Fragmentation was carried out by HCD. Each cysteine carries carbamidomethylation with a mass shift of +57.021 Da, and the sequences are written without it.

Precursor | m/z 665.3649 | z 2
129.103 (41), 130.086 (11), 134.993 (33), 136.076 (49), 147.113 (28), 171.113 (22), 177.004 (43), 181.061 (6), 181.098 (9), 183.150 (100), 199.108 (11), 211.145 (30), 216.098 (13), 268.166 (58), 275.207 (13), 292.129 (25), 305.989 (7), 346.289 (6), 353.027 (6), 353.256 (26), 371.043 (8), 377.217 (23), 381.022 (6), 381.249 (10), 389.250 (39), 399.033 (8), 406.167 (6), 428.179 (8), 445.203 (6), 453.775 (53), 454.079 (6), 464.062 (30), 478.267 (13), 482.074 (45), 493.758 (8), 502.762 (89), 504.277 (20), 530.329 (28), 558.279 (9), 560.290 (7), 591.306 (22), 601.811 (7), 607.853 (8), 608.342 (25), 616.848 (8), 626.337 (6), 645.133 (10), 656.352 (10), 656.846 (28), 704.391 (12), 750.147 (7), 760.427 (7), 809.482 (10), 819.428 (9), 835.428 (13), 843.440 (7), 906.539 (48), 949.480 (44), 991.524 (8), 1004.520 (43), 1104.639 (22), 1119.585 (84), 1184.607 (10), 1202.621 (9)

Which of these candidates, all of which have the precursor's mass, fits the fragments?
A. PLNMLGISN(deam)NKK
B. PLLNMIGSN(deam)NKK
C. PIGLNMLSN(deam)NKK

Answer: C, PIGLNMLSN(deam)NKK.

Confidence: 98%
Annotation: 183.150: a(2) | 1119.585: y(10) | 268.166: b(3) | 949.480: y(8) | 129.103: y(1)-H2O | 389.250: y(3) | 211.145: b(2) | 147.113: y(1) | 656.846: p-NH3^2 | 353.256: a(4) | 591.306: y(5) | 504.277: y(4) | 275.207: y(2) | 835.428: y(7) | 478.267: b(5)-NH3 | 704.391: y(6) | 130.086: y(1)-NH3 | 381.249: b(4) | 656.352: p-H2O^2 | 616.848: y(11)^2 | 560.290: y(10)^2 | 626.337: b(6) | 445.203: SN(deam)NK internal